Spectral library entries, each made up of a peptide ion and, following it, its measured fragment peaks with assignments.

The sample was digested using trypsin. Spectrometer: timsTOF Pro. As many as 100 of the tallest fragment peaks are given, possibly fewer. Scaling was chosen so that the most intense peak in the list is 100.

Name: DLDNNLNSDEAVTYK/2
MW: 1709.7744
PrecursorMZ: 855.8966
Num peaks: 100
201.129 3
282.067 3
309.091 3
310.175 5 y2
326.133 3 b3-H2O
327.095 2
344.120 7 int. DNN
344.145 2 b3
366.116 2
385.189 2
410.215 2
411.223 40 y3
413.173 4
430.186 3
449.762 2
457.209 8
458.184 6 b4
459.200 4
467.186 4
474.273 3
499.216 3
510.290 12 y4
511.214 3
527.212 8
529.212 6
536.211 3
537.189 4
538.179 4
540.240 3
555.206 17 b5-NH3
570.285 5 y10 2+
572.230 23 b5
581.329 20 y5
602.283 3
615.256 6
625.281 3
627.303 3 y11 2+
633.749 6
640.288 3
644.242 2
645.798 3
650.265 16
653.306 3
657.295 7
657.326 4
668.276 3
668.297 3 b6-NH3
669.293 8
676.314 5
685.320 32 b6
685.355 3
686.306 4
700.278 5
710.372 9 y6
711.789 3
717.298 4
720.288 2
724.814 8
736.334 3
746.277 4
748.844 3
763.293 3
766.308 8
771.364 3
774.317 3
803.875 6
818.367 3
824.380 3
824.871 3
825.398 28 y7
830.861 4
846.357 4
846.879 17 precursor-H2O 2+
849.292 2
886.386 3 b8
912.430 55 y8
912.471 2
939.362 4
1008.496 6
1009.443 3 y9-NH3
1010.448 6
1026.469 100 y9
1026.506 3
1036.444 5
1096.418 4
1130.456 3 b10
1139.561 30 y10
1139.792 3
1253.615 7 y11
1283.544 5 b12-NH3
1368.618 4
1465.634 4 y13-NH3
1465.656 23
1482.677 9 y13
1494.623 3
1562.657 13
1666.753 5
1675.732 18
1693.755 44
1710.794 12
Estimated probability: 0.99

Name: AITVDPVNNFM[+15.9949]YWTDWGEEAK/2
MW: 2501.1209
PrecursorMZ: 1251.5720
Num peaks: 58
286.180 3 b3
339.199 3
347.190 2 y3
367.237 2 b4-H2O
435.162 1
462.504 2
500.266 3 b5
512.269 2
523.249 1
525.234 3
534.357 1
606.232 2
696.389 1 b7
720.333 2
752.346 2
788.359 2
827.449 1
833.295 2
834.361 2 y7
840.323 2
858.829 2
863.825 2
904.371 2
907.760 2
912.294 1
927.482 2
935.411 9 y8
937.423 2
937.505 2
940.354 2
956.405 2
1017.464 2
1032.547 1
1035.208 2
1050.940 2 y17-NH3 2+
1068.357 3
1088.407 1
1108.983 3 y18 2+
1121.512 1 y9
1122.469 1
1166.074 1
1181.942 2
1183.498 1
1199.075 3
1212.883 2
1219.581 2
1221.068 2
1242.391 2
1253.931 1
1263.832 1
1284.551 2 y10
1381.629 1 b12
1617.644 2
2002.875 12 y16
2117.896 9 y17
2317.994 4 y19
2485.087 7
2502.121 100 precursor
Estimated probability: 0.99

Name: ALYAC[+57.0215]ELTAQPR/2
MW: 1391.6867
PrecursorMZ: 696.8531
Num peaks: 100
208.122 5
232.077 5 int. AC[+57.0215]
249.164 4
290.082 8 int. C[+57.0215]E
293.124 6
298.181 6
303.112 6
312.049 5
312.227 9
325.186 5
330.187 7 b3-H2O
348.193 14 b3
348.203 9
357.106 5
359.181 6
361.121 7 int. AC[+57.0215]E
369.133 6
370.238 6
391.235 5 a4
395.136 5 int. YAC[+57.0215]
400.229 11 y3
403.162 6 int. C[+57.0215]EL
403.197 5
419.226 5 b4
419.239 8
425.701 5
430.755 8
437.183 6
438.198 4
448.182 4
454.240 5 y4-NH3
460.227 9
460.240 8
471.268 11 y4
479.204 8
490.233 6
503.252 4
524.177 5
530.260 5
543.277 6
568.224 4
572.317 38 y5
572.342 6
572.466 4
575.255 8
575.566 4
577.198 4
585.232 5
593.253 5
595.784 4 y10-H2O 2+
605.369 7
607.369 5
610.268 6
615.785 9
628.267 4
633.248 4
633.359 5
637.260 11
640.310 5
641.793 9
646.780 5
657.318 5
663.315 4
666.826 18
679.309 10
685.396 100 y6
688.327 5 precursor-NH3 2+
698.803 5
700.298 5
702.232 6
703.306 6
720.296 8
734.377 4
759.302 8
763.457 5
777.314 20
809.349 4
814.437 63 y7
841.493 4
854.448 5
866.453 4
878.463 9
890.400 14
894.335 5
901.445 5
927.573 7
939.433 8
957.435 4 y8-NH3
958.450 8
974.473 85 y8
974.537 4
975.446 7 b9-H2O
1003.511 5
1045.512 39 y9
1046.515 39 y9 isotope
1046.658 5
1053.466 12
1102.461 6
1208.581 17 y10
1210.570 11
Estimated probability: 0.99